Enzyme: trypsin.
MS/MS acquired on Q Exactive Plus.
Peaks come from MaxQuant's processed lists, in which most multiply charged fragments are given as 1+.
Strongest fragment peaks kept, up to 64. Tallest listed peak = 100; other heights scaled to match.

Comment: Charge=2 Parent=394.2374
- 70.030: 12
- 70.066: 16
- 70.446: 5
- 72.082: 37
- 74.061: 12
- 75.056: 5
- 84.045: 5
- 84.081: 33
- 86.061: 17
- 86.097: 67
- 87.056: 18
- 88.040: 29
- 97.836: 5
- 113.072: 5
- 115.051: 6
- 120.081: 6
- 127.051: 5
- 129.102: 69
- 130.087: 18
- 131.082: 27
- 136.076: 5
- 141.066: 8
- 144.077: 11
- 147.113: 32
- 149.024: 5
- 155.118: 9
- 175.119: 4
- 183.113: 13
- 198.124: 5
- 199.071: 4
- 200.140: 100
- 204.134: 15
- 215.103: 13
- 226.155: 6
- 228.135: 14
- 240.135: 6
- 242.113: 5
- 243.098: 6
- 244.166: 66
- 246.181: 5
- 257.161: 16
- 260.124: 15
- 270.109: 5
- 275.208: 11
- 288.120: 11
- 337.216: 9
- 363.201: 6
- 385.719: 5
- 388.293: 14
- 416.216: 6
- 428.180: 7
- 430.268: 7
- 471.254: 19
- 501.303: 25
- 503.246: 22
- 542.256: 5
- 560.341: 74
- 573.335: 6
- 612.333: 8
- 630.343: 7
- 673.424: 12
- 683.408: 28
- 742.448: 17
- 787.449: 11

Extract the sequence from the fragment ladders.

From precursor m/z 394.2374 and charge 2+, the neutral mass comes to 786.460 Da.

y fragments, read from the C-terminus, starting with one water and one proton (19.018):
y1 147.113: +128.095 = K
y2 275.208: +128.095 = K
y3 388.293: +113.085 = L/I
y5 560.341: +172.048 = possibly D + G (order not shown)
y6 673.424: +113.083 = L/I
Difference between MH+ and the last y ion: 114.04 = N

These singly charged ions give only part of the sequence: NL<172.048>LKK. Mass does not tell L from I, so L stands for either.

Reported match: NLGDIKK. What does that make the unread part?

172.048: GD, 172.048 by calculation
The peptide's calculated mass is 786.460 Da.

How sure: 98%
Fragment matches: {"200.140": "a2", "560.341": "y5", "129.102": "y1-H2O", "86.097": "immonium L/I", "84.081": "immonium K-NH3", "147.113": "y1", "88.040": "immonium D", "87.056": "a1", "130.087": "y1-NH3", "257.161": "a3", "388.293": "y3", "228.135": "b2", "673.424": "y6", "275.208": "y2", "337.216": "y6 2+"}